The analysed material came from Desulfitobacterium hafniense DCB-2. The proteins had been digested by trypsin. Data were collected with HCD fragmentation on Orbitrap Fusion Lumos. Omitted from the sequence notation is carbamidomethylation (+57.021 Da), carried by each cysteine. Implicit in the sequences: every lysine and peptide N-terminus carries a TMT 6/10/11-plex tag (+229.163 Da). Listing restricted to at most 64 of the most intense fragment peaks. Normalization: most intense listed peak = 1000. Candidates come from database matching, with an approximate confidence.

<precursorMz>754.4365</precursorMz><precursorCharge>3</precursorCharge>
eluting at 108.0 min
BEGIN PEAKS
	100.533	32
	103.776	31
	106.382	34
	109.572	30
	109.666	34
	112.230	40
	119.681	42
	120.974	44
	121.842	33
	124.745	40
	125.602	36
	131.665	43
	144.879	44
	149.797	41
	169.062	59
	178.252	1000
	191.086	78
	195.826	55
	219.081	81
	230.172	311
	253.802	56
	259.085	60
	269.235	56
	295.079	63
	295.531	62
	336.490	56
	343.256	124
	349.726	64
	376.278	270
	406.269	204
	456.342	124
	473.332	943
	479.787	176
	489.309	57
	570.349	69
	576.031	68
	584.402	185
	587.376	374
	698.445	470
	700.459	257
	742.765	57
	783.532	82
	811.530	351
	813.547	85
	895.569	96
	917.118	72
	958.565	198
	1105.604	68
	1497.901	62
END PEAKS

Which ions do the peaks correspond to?
376.28 -> y1 | 473.33 -> y2 | 587.38 -> y3 | 700.46 -> y4 | 813.55 -> y5 | 343.26 -> b1 | 456.34 -> b2 | 584.40 -> b3 | 698.45 -> b4 | 811.53 -> b5 | 958.57 -> b6 | 1105.60 -> b7 | 570.35 -> y3-NH3 | 783.53 -> a5 | 191.09 -> int. M(ox)A-CO | 219.08 -> int. M(ox)A | 295.08 -> int. M(ox)M(ox) | 230.17 -> intact tag

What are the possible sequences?
ILQNLM(ox)M(ox)ASGQIINPK [99%]

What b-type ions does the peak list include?
b1, b2, b3, b4, b5, b6 and b7.

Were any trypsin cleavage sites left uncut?
None present.

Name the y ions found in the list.
y1, y2, y3, y4 and y5.